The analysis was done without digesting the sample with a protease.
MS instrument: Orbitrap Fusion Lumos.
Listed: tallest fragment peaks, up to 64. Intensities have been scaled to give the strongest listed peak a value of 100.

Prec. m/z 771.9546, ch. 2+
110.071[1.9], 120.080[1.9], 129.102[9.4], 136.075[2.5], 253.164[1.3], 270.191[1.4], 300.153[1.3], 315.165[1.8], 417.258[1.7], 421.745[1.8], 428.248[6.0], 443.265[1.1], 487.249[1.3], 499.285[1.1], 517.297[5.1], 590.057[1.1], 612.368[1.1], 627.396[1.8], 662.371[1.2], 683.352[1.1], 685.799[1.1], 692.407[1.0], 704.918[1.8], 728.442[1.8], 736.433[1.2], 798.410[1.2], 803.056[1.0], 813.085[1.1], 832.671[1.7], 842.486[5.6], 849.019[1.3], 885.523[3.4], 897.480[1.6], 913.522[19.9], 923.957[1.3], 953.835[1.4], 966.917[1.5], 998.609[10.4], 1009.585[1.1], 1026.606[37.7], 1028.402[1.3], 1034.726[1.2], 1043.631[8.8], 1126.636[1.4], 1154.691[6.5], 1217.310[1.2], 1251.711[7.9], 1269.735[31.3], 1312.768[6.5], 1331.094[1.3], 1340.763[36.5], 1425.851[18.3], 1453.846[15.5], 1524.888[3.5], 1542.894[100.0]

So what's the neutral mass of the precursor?
1541.895 Da, where the mass equals 2 times (m/z − 1.00728).

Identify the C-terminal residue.
Alanine (A).

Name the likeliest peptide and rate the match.
LRFPLTNAIKDALA
Confidence: 99%

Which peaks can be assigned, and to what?
120.080 -> Imm-F | 253.164 -> b2-NH3 | 270.191 -> b2 | 300.153 -> int. DAL | 315.165 -> int. KDA | 417.258 -> b3 | 421.745 -> b7++ | 428.248 -> int. AIKD | 499.285 -> y5-H2O | 517.297 -> y5 | 612.368 -> y6-H2O | 627.396 -> b5 | 662.371 -> b12-NH3++ | 728.442 -> b6 | 842.486 -> b7 | 885.523 -> a8 | 913.522 -> b8 | 998.609 -> a9 | 1009.585 -> b9-NH3 | 1026.606 -> b9 | 1126.636 -> y11 | 1154.691 -> b10 | 1251.711 -> b11-H2O | 1269.735 -> b11 | 1312.768 -> a12 | 1340.763 -> b12 | 1425.851 -> a13 | 1453.846 -> b13 | 1542.894 -> prec

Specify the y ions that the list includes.
y5 and y11.

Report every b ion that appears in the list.
b2, b3, b5, b6, b7, b8, b9, b10, b11, b12 and b13.

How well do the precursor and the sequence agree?
By calculation the m/z is 771.9538, which means an error of +1.1 ppm.

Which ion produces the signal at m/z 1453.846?
That's b13 at m/z 1453.846, in other words the first 13 residues (LRFPLTNAIKDAL), charge 1+.